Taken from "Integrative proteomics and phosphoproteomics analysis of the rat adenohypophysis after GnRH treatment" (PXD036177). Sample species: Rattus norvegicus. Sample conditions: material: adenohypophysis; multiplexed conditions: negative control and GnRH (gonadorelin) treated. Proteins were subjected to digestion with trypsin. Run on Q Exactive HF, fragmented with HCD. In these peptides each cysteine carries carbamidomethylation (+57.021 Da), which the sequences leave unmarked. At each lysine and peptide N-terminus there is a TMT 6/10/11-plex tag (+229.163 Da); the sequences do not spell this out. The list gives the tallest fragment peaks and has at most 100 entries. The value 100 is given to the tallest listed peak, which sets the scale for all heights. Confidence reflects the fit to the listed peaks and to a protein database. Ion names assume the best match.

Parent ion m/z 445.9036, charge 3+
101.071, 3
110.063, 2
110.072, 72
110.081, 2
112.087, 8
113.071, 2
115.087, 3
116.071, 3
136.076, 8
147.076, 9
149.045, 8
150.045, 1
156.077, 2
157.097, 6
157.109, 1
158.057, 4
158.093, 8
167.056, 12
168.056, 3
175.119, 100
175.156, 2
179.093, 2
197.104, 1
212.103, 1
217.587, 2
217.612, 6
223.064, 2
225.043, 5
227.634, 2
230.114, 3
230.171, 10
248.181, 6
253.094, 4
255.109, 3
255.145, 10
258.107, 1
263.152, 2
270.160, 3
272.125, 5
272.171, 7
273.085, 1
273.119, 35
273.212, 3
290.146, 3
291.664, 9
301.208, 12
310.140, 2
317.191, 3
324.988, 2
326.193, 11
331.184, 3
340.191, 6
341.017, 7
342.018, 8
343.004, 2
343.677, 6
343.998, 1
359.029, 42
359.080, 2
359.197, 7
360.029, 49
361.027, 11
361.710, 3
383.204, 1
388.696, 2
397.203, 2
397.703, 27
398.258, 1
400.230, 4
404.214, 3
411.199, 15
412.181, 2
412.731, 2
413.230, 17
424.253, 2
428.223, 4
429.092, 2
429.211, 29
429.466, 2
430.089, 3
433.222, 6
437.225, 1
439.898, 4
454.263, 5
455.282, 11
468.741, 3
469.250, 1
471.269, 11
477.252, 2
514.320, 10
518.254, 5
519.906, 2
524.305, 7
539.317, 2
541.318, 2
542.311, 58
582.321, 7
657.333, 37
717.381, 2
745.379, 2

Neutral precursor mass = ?
Applying (m/z − 1.00728) × 3 yields 1334.689 Da.

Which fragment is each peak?
mz,ion
175.119,y1
272.171,y2
400.230,y3
471.269,y4
657.333,y6
518.254,y10(2+)
301.208,b1
398.258,b2
455.282,b3
542.311,b4
340.191,b5(2+)
397.703,b6(2+)
433.222,b7(2+)
468.741,b8(2+)
157.109,y1-H2O
158.093,y1-NH3
255.145,y2-NH3
383.204,y3-NH3
524.305,b4-H2O
331.184,b5-H2O(2+)
388.696,b6-H2O(2+)
273.212,a1
514.320,a4
439.898,precursor-H2O(3+)
253.094,internal HD
258.107,internal DAA
101.071,imm Q
110.072,imm H
112.087,imm R-NH3
230.171,intact tag

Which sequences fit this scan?
APGSHDAAQPR, probability 99%

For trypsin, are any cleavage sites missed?
Missed sites: 0.

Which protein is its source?
RALBP1 associated Eps domain containing 1 (Reps1, A0ABK0LDV5), residues 142 to 152; number of other genes with the same peptide: 1.

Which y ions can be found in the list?
y1, y2, y3, y4, y6 and y10.

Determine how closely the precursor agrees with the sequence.
Error in ppm: -0.3 (calculated m/z 445.9037).